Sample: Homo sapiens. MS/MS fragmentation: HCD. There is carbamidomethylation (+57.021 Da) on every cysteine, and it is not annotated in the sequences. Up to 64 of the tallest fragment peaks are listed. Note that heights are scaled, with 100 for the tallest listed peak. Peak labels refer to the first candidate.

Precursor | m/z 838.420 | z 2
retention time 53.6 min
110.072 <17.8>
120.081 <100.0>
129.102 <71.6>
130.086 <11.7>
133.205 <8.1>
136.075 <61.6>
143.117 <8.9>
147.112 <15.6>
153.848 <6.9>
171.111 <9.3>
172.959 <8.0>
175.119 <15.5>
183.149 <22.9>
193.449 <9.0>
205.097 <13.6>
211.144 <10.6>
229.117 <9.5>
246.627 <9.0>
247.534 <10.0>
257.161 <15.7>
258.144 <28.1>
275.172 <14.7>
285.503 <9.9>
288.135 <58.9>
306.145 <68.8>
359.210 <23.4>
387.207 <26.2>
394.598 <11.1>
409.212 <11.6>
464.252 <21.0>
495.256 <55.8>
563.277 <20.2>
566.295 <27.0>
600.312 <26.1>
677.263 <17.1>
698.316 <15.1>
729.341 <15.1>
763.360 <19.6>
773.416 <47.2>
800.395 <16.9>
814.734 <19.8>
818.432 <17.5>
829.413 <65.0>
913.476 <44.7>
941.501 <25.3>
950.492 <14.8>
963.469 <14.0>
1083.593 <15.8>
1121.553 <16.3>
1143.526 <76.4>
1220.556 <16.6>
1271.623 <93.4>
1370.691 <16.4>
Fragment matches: [(120.081, "Imm-F"), (129.102, "y1-18"), (130.086, "y1-17"), (136.075, "Imm-Y"), (147.112, "y1"), (205.097, "b2"), (229.117, "int. DL"), (257.161, "y2-18"), (258.144, "y2-17"), (275.172, "y2"), (288.135, "b3-18"), (306.145, "b3"), (495.256, "y4"), (566.295, "y5"), (763.360, "b7"), (800.395, "y7"), (829.413, "p-18^2"), (913.476, "y8"), (963.469, "b9"), (1143.526, "y10"), (1271.623, "y11"), (1370.691, "y12")]
Rank 1: FGTVKDDLSFAGYQK (prob. 99%)
Modified residues: none
Calculated mass: 1674.8253 Da
Explained intensity: 64%
Protein: Twinfilin-2 (TWF2, Q6IBS0)
Position in protein: 122-136
Order not fixed by the main ion series: F1-G2, G12-Y13